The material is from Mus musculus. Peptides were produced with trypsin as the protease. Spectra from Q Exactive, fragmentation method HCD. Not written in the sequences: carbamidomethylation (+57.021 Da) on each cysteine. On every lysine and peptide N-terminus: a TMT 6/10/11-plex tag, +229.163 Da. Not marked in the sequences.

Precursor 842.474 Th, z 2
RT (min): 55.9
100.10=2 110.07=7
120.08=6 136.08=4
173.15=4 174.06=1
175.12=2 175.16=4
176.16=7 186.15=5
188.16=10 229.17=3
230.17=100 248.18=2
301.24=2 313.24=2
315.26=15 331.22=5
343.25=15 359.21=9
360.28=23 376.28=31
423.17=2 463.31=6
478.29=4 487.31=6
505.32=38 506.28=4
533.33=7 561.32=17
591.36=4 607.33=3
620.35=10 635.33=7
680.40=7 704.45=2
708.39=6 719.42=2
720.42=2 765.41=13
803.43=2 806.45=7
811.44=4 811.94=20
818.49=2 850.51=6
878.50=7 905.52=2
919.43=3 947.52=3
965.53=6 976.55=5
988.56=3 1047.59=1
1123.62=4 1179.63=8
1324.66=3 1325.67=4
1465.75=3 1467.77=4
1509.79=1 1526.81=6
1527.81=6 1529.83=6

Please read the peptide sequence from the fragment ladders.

Precursor at m/z 842.474 and 2+, hence neutral mass 1682.933 Da.

y ladder from the C-terminus, baseline water + proton = 19.018:
y1 376.28: +357.26 = K(+229.16)
y2 505.32: +129.04 = E
y3 620.35: +115.03 = D
y4 719.42: +99.07 = V
y5 806.45: +87.03 = S
y7 976.55: +170.10 = possibly A + V, or G + L/I (order not shown)
y8 1123.62: +147.07 = F
Beyond the last y ion, up to the whole peptide (MH+): 560.32 = residues not identified by this step

b series from the N-terminal end, starting value H+ (1.007):
b1 343.25: +342.24 = L/I with the terminal +229.16
b ion 561.32: +218.07 = possibly A + M(+15.99), or M + S (order not shown)
b ion 708.39: +147.07 = F
b ion 765.41: +57.02 = G
b ion 878.50: +113.09 = L/I
b ion 965.53: +87.03 = S
b ion 1179.63: +214.10 = possibly D + V (order not shown)
The whole peptide (MH+ - H2O) lies 486.30 above the last b ion, matching possibly E + K(+229.16) (order not shown)

Reading, N- to C-terminus: L(218.07 Da)FGLSVDEK (unresolved stretches are given as masses). Leu and Ile weigh the same, so both are written L.

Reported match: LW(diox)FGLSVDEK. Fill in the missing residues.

W(diox) weighs 218.069, for the gap of 218.07.
Total: 1682.929 Da calculated, 1682.933 Da from the precursor.

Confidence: 90%
What each peak is: 120.08 = imm F; 230.17 = cleaved tag; 315.26 = a1+; 343.25 = b1+; 376.28 = y1+; 423.17 = internal W(diox)FG; 487.31 = y2-H2O+; 505.32 = y2+; 533.33 = a2+; 561.32 = b2+; 620.35 = y3+; 680.40 = a3+; 708.39 = b3+; 719.42 = y4+; 765.41 = b4+; 806.45 = y5+; 850.51 = a5+; 878.50 = b5+; 947.52 = b6-H2O+; 965.53 = b6+; 976.55 = y7+; 1123.62 = y8+; 1179.63 = b8+; 1324.66 = y9-NH3+; 1325.67 = y9-NH3+ M+1